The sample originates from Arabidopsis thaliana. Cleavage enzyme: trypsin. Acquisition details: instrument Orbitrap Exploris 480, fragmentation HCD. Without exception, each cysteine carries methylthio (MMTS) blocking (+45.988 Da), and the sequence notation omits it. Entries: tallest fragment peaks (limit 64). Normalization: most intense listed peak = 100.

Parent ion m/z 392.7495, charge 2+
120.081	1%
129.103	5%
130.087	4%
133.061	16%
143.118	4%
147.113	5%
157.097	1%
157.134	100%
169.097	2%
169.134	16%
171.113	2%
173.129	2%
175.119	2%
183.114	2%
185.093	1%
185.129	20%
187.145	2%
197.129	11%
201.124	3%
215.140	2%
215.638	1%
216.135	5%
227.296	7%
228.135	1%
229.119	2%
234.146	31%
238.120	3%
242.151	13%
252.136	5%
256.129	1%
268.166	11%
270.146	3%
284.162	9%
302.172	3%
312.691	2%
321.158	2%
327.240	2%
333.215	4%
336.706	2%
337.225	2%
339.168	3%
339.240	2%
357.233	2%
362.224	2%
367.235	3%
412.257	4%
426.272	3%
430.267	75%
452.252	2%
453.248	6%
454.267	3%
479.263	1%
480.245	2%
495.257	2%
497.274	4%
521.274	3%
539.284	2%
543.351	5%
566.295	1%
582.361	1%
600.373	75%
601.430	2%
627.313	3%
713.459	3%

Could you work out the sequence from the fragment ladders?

From precursor m/z 392.7495 and charge 2+, the neutral mass comes to 783.484 Da.

We read the y series from the C-terminus, starting from water plus a proton (19.018):
y1 147.113: +128.095 = K
y2 234.146: +87.033 = S
y3 333.215: +99.069 = V
y4 430.267: +97.052 = P
y5 543.351: +113.084 = L/I
y6 600.373: +57.022 = G
y7 713.459: +113.086 = L/I
MH+ minus the last y ion: 71.03 = A

b ladder, read from the N-terminal end, beginning with a proton (1.007):
b2 185.129: +184.122 = a gap that fits A + L/I (order open)
b3 242.151: +57.022 = G

Peptide: ALGLPVSK | calculated mass: 783.485 Da. Note that the steps do not separate L from I.

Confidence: high, 99%
Annotated peaks:
mz,ion
129.103,y1-H2O
130.087,y1-NH3
143.118,internal LG-CO
147.113,y1
157.134,a2
169.134,internal PV-CO
171.113,internal LG
185.129,b2
197.129,internal PV
215.638,y4++
216.135,y2-H2O
234.146,y2
242.151,b3
268.166,internal GLP
284.162,internal PVS
333.215,y3
337.225,b4-H2O
357.233,y7++
367.235,internal GLPV
412.257,y4-H2O
430.267,y4
543.351,y5
582.361,y6-H2O
600.373,y6
713.459,y7